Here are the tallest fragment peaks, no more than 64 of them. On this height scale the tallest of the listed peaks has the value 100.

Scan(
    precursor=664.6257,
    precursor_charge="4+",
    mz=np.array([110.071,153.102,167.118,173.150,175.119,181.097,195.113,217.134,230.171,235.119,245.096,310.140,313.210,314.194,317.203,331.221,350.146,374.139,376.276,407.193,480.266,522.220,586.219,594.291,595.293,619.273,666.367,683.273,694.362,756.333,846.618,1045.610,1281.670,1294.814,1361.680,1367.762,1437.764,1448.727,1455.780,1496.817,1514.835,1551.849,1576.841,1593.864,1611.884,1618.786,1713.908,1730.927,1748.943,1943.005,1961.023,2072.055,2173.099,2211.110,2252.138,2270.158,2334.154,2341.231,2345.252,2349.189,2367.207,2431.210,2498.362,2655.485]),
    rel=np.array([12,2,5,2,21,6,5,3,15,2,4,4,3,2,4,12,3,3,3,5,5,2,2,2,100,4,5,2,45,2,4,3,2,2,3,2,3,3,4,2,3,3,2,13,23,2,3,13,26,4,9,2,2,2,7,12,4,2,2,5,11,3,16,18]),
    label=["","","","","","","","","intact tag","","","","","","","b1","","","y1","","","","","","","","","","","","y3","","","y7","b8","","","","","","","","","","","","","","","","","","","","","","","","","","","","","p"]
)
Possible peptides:
* (tmt)-TC(cam)PK(tmt)EDGDFVSDK(tmt)IK(tmt)	0.90
Modified residues: a TMT 6/10/11-plex tag on the N-terminus, carbamidomethylation on C2, a TMT 6/10/11-plex tag on K4, a TMT 6/10/11-plex tag on K13 and a TMT 6/10/11-plex tag on K15
Chemical formula: C106[13C]16H199N23[15N]4O35S
Calculated monoisotopic mass: 2654.4761 Da
Mass error: -0.9 ppm
Intensity explained: 11%
Backbone bonds with an ion: 4 of 14
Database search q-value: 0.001
Source protein: Zinc finger BED domain-containing protein 4 (ZBED4, O75132)
Location: 7-21
Protein's organism: Homo sapiens
Residues whose order the peaks leave open: C2-D8, F9-D12, K13-I14

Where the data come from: Sample: Homo sapiens. The sample: strain: iPSC line with NKX2-1 GFP and SFTPC tdTomato reporters; material: iPSC-derived alveolar epithelial type 2 cells; genotype: doxycycline-inducible KRAS G12D in AAVS1; extract: whole proteome; tmt mix: doxycycline vs vehicle. Digest: trypsin. Instrument of acquisition: Q Exactive HF-X. Where isotope peaks gave a fragment's charge, it was converted to its singly charged m/z.